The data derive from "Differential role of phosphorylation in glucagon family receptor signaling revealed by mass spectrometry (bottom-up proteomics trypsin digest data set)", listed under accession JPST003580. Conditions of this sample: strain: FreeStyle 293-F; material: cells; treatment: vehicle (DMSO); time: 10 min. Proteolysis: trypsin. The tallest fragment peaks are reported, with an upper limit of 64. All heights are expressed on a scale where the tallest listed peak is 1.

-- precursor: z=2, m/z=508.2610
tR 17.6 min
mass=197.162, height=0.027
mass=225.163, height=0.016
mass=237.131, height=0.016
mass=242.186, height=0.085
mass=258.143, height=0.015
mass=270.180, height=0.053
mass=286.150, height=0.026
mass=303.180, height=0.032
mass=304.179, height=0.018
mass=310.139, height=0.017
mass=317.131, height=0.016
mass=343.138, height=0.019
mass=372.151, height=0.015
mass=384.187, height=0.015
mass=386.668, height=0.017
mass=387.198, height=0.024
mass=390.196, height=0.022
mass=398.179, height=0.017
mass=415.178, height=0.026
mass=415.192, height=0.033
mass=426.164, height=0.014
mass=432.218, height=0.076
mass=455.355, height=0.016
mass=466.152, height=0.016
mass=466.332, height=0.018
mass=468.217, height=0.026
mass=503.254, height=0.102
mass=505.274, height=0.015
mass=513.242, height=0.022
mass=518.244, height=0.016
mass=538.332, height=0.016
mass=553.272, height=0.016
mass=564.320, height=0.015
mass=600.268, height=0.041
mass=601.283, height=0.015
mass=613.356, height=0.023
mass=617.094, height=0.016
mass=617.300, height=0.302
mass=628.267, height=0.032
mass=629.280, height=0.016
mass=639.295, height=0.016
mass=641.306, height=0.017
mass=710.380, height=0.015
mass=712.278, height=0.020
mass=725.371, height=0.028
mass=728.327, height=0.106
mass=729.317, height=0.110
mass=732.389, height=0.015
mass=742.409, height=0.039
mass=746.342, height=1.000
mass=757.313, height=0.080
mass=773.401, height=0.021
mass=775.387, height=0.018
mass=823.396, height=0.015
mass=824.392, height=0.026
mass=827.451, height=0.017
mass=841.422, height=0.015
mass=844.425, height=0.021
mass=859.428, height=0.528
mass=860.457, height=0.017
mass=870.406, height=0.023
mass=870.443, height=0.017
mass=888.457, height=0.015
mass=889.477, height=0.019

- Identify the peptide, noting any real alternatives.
  [Carbamidomethyl]-VLENAEGAR
Assignment confidence: fairly confident, 85%
Alternatives: none in contention

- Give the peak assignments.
  a2 242.186; b2 270.180; y3-NH3 286.150; y3 303.180; int(NAEG) 372.151; y4-NH3 415.192; y4 432.218; y5 503.254; y6-NH3 600.268; y6 617.300; y7-H2O 728.327; y7-NH3 729.317; y7 746.342; b8-H2O 823.396; b8-NH3 824.392; b8 841.422; y8 859.428

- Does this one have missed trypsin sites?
  No missed sites.

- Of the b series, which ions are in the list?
  b2 and b8.

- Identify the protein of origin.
  Stress-70 protein, mitochondrial (HSPA9, P38646), residues 77 to 85.

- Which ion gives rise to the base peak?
  Peak at m/z 746.342, assigned y7: the last 7 residues (ENAEGAR), charge 1+.